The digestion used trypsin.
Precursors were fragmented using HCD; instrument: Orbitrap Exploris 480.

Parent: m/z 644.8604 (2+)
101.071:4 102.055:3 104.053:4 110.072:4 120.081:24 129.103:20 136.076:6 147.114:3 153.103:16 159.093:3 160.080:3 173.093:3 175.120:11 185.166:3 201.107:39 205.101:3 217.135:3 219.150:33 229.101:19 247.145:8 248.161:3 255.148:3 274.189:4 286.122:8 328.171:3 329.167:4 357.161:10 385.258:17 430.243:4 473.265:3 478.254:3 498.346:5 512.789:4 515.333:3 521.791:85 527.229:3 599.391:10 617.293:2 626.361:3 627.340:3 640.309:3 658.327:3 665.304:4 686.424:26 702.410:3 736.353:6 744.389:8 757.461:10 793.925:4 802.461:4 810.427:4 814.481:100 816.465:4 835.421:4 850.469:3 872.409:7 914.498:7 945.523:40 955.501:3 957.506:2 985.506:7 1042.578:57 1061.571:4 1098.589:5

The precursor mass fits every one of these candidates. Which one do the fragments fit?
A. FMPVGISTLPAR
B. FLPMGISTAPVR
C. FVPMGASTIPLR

FVPMGASTIPLR (C).

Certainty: 99%
Ions assigned: 104.05 -> imm. M; 120.08 -> imm. F; 175.12 -> y1; 201.11 -> int(PM-CO); 219.15 -> a2; 229.10 -> int(PM); 247.15 -> b2; 286.12 -> int(PMG); 328.17 -> int(VPM); 357.16 -> int(PMGA); 385.26 -> y3; 473.27 -> y9²⁺; 498.35 -> y4; 512.79 -> y10-H2O²⁺; 521.79 -> y10²⁺; 599.39 -> y5; 686.42 -> y6; 757.46 -> y7; 814.48 -> y8; 945.52 -> y9; 1042.58 -> y10